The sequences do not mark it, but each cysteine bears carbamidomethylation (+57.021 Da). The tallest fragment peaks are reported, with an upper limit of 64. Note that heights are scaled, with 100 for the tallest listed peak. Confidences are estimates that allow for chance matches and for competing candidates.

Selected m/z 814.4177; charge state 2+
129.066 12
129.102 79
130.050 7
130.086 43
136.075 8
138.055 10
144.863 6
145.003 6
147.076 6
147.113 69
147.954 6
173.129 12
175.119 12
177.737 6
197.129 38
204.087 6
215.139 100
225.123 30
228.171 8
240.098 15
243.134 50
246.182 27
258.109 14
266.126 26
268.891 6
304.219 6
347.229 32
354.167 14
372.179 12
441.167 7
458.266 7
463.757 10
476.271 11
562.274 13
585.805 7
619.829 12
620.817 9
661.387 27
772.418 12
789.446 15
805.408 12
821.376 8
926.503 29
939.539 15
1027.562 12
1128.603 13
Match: ELEQTTHQGKETVK (99%)
Modified residues: none
Formula: C68H114N20O26
Monoisotopic mass: 1626.8213 Da
Precursor mass error: -0.3 ppm
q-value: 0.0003
Protein: Methyl-accepting chemotaxis protein (TDE_1054, Q73NU8)
Protein positions: 465-478
Precursor neutral mass: 1626.821 Da
Order not fixed by the main ion series: E1-L2, G9-K10
Matched peaks: a2 at 215.139, y1-H2O at 129.102, y1 at 147.113, b2 at 243.134, y1-NH3 at 130.086, y3 at 347.229, b2-H2O at 225.123, y8 at 926.503, y6 at 661.387, y2 at 246.182, int. HQ at 266.126, int. EQ-H2O at 240.098, y7 at 789.446, int. EQ at 258.109, b3-H2O at 354.167, y10 at 1128.603, y11-H2O++ at 619.829, b3 at 372.179, y9 at 1027.562, y7-NH3 at 772.418, p-H2O++ at 805.408, y4 at 476.271, y8++ at 463.757, b7-H2O at 821.376, y2-H2O at 228.171, y4-H2O at 458.266

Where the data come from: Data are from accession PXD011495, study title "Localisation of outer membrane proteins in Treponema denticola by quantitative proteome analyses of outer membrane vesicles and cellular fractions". The sample under study is from Treponema denticola ATCC 35405. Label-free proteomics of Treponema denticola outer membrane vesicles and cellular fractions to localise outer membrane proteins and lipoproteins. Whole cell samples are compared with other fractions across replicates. Conditions of this sample: strain: ATCC 35405. Digest: trypsin. Which instrument? Q Exactive.